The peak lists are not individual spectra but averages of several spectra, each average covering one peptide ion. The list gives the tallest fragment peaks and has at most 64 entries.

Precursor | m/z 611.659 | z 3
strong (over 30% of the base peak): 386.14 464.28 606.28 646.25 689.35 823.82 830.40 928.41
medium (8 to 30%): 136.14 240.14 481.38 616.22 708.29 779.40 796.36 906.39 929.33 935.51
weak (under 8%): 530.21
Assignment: VHNAALTAQPALVQN[+0.9840]ER
Assignment confidence: possible, 50%
Other candidates: VHNAALTAQPALVQ[+0.9840]NER, unlikely, 35%
Too few site-determining ions to place the modification firmly.
Explained peaks, assuming the first:
464.28  y(8)^2
646.25  y(5)
606.28  b(6)
830.40  y(7)
689.35  b(7)-18
906.39  b(9)
708.29  b(14)^2
530.21  y(4)-17

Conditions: Species of origin: Zea mays. Which fragmentation method? HCD. Low-resolution MS/MS; allow 0.5 m/z on fragment masses.